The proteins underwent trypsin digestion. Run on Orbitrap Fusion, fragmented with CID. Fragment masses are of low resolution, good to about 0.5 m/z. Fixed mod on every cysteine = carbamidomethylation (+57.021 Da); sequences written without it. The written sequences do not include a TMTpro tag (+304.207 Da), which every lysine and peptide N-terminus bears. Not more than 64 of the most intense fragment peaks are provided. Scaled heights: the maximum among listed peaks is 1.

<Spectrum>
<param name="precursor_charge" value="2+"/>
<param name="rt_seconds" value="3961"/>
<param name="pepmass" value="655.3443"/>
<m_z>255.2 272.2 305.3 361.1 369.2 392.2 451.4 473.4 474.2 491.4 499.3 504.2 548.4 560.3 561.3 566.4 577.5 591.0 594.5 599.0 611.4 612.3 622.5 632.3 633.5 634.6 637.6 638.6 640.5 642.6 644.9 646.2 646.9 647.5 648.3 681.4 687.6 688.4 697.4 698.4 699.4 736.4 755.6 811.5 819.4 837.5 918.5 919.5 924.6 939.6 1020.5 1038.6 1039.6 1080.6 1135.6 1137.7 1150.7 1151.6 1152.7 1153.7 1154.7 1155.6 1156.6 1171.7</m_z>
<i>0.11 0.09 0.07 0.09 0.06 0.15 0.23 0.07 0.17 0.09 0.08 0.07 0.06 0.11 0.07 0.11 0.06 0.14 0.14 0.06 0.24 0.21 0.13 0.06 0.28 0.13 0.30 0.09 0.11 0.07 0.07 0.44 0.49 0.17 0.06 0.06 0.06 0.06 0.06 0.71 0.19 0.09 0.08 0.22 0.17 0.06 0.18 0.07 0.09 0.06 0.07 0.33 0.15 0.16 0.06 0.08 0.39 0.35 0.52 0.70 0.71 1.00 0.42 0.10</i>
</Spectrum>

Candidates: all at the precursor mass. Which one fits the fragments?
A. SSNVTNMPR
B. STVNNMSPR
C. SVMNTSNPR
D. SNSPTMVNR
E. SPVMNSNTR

C fits best. Matching b and y ions: 5 for A, 5 for B, 13 for C, 3 for D and 4 for E.

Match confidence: 99%
Identified fragments: 255.2 (y2-NH3); 272.2 (y2); 369.2 (y3-NH3); 392.2 (b1); 491.4 (b2); 594.5 (a3); 622.5 (b3); 646.2 (parent-H2O^2+); 688.4 (y6); 736.4 (b4); 819.4 (y7); 837.5 (b5); 918.5 (y8); 919.5 (y8 isotope); 924.6 (b6); 1020.5 (b7-H2O); 1038.6 (b7); 1039.6 (b7 isotope); 1135.6 (b8)